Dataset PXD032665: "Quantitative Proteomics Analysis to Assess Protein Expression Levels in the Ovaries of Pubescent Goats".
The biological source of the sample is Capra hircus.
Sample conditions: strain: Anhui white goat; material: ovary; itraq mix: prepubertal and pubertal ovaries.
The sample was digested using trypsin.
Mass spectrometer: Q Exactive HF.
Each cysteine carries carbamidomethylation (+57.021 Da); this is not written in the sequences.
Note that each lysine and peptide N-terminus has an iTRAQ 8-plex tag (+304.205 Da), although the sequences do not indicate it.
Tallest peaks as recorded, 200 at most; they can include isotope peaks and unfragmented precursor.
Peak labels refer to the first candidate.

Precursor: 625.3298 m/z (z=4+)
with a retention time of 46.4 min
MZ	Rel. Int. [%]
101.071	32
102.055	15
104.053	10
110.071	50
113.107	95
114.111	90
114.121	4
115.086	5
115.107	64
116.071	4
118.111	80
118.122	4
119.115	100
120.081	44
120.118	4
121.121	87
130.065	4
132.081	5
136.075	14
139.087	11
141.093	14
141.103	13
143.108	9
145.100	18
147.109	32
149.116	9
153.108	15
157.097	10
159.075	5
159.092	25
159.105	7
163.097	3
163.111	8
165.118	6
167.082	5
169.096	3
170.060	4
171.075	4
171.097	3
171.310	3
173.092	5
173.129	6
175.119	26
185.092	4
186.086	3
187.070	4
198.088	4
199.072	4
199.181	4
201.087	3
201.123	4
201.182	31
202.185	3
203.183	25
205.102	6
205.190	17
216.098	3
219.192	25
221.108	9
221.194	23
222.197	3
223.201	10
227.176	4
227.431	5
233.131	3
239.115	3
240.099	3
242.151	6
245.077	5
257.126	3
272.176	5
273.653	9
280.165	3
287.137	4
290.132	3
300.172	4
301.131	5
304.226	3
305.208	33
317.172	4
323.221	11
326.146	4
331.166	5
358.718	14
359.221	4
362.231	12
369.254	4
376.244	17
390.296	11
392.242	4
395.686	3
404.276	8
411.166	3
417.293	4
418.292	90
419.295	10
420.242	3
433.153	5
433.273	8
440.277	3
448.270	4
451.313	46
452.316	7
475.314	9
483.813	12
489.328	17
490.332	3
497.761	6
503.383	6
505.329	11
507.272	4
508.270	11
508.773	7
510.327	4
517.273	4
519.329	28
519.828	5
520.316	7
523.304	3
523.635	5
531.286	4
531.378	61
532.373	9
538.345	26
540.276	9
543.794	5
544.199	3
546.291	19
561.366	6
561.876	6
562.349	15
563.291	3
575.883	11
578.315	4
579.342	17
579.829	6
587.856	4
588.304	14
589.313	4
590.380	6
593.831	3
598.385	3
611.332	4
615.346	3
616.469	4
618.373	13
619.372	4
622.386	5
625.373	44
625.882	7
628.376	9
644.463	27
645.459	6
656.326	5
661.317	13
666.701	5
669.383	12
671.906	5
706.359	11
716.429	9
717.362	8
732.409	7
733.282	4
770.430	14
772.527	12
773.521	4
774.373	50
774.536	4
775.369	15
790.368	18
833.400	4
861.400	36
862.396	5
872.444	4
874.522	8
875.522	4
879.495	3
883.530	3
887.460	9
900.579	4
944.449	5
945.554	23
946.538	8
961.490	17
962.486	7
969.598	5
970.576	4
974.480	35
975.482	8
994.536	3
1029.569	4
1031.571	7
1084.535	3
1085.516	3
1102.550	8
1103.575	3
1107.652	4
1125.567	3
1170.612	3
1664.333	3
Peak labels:
m/z 101.071: Imm-Q
m/z 102.055: Imm-E
m/z 104.053: Imm-M
m/z 110.071: Imm-H
m/z 113.107: reporter ion
m/z 114.111: reporter ion
m/z 114.121: reporter ion
m/z 115.107: reporter ion
m/z 118.111: reporter ion
m/z 118.122: reporter ion
m/z 119.115: reporter ion
m/z 120.118: reporter ion
m/z 121.121: reporter ion
m/z 136.075: Imm-Y
m/z 159.092: Imm-W
m/z 305.208: intact tag
m/z 358.718: y3 2+
m/z 359.221: y3 2+ 13C
m/z 390.296: a1
m/z 418.292: b1
m/z 419.295: b1 13C
m/z 433.153: internal WMD
m/z 451.313: y1
m/z 452.316: y1 13C
m/z 489.328: b2
m/z 490.332: b2 13C
m/z 497.761: y5 2+
m/z 562.349: y2-NH3
m/z 590.380: a3
m/z 618.373: b3
m/z 619.372: b3 13C
m/z 656.326: y7 2+
m/z 716.429: y3
m/z 732.409: b4
m/z 879.495: y4
m/z 944.449: b6-NH3
m/z 961.490: b6
m/z 962.486: b6 13C
m/z 1125.567: y6
m/z 1170.612: b8-NH3
Leading candidate: IAENNDLLWMDYHQK - 99%
Molecular formula: C98[13C]14H172N28[15N]2O32S | Precursor error: +0.6 ppm | Explained intensity: 41% | Bond coverage: 11 of 14 | Observed mass: 2497.290 Da
Apparently also in the isolation window: LLLQQSIGEANVER (3+), giving y1 175.119, b2 531.378, y5 588.304, b3 644.463, b5 900.579, y9 974.480